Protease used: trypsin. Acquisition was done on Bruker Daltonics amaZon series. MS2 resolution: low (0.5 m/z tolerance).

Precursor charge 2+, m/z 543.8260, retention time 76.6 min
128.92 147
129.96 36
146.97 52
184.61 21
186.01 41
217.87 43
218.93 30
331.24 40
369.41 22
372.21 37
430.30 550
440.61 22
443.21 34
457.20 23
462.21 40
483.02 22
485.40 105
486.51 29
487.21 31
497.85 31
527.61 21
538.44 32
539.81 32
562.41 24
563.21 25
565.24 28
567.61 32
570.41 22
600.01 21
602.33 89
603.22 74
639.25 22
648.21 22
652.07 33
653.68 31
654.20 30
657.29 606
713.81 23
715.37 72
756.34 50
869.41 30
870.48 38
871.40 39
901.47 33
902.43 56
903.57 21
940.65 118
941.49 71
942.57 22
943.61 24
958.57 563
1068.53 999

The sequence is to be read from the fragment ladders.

Given a precursor m/z of 543.8260 and a charge of 2+, the neutral mass equals 1085.637 Da.

Take water plus a proton (19.018) as the start and read the y series from the C-terminus:
y1 146.97: +127.95 = K/Q
y3 331.24: +184.27 = maybe A + L/I, or P + S; order not shown
y4 430.30: +99.06 = V
y6 602.33: +172.03 = maybe A + T, or D + G; order not shown
y7 715.37: +113.04 = L/I
y8 901.47: +186.10 = W
y9 958.57: +57.10 = G
Last y ion to MH+: 128.07 = K/Q

Starting from a proton (1.007), the b series reads from the N-terminus:
b2 186.01: +185.00 = maybe A + N, or G + K/Q; order not shown
b3 372.21: +186.20 = W
b4 485.40: +113.19 = L/I
b6 657.29: +171.89 = maybe A + T, or D + G; order not shown
b7 756.34: +99.05 = V
b8 869.41: +113.07 = L/I
b9 940.65: +71.24 = A
From the last b ion up to MH+ less water: 127.98 = K/Q

Result: (K/Q)GWL[gap 171.89]VLA(K/Q), incomplete where a mass is shown. Each L may be isoleucine.

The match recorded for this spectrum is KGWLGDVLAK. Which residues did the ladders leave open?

The gap of 171.89 is GD, calculated 172.048.
The peptide's calculated mass is 1085.623 Da.

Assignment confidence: 0.99
Annotated peaks:
657.29  b6
958.57  y9
430.30  y4
940.65  b9
485.40  b4
602.33  y6
715.37  y7
146.97  y1
756.34  b7
186.01  b2
331.24  y3
372.21  b3
901.47  y8
869.41  b8
486.51  b4 M+1
457.20  a4
639.25  b6-18